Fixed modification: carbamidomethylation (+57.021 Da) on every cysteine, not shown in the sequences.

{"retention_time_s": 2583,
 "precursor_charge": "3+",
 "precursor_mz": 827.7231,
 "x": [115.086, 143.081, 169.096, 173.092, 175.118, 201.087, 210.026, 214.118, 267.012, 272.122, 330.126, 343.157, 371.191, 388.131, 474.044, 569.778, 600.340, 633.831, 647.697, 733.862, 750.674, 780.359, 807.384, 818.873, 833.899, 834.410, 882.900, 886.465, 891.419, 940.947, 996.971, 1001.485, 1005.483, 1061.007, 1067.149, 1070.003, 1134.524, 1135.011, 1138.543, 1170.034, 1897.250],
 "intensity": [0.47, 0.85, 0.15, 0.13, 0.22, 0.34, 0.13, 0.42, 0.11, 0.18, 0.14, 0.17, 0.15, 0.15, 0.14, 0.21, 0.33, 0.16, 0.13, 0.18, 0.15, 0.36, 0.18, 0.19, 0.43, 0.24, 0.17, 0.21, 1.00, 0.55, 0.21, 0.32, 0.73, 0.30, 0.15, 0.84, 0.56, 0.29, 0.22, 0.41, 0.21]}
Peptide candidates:
1) AAAEEEVDEAAEKHDASQPQTVR - 0.99
Mods: none | Elemental formula: C101H161N31O42 | Calculated mass: 2480.1415 Da | Precursor error: +2.4 ppm | Matched intensity: 82% | Organism: Marchantia polymorpha | Stretches of unproven order: E9-A10, A11-E12, A16-Q18, P19-V22
Peak identities:
115.086	a(2)
143.081	b(2)
173.092	internal-AE-CO
175.118	y(1)
201.087	internal-AE
214.118	b(3)
272.122	internal-AAE
330.126	internal-AEE
343.157	b(4)
388.131	internal-EEE
569.778	y(10)^2+
600.340	y(5)
633.831	y(11)^2+
733.862	y(13)^2+
780.359	y(21)^3+
833.899	y(15)^2+
882.900	y(16)-NH3^2+
886.465	y(8)
891.419	y(16)^2+
940.947	y(17)^2+
996.971	y(18)-NH3^2+
1001.485	y(9)
1005.483	y(18)^2+
1061.007	y(19)-H2O^2+
1070.003	y(19)^2+
1134.524	y(20)^2+
1138.543	y(10)
1170.034	y(21)^2+

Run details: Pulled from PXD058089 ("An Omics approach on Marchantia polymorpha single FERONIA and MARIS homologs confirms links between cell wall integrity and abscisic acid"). Sampled organism(s): Marchantia polymorpha. Recorded for this sample: run type: fraction series; material: thallus with rhizoids; pooled conditions: Tak-1, Tak-2, Mpfer-1, Mpmri-1; extract: strong cation exchange fractionation; fraction: SCX fraction 7. Peptides were produced with trypsin as the protease. MS instrument: Q Exactive Plus | fragmentation: HCD.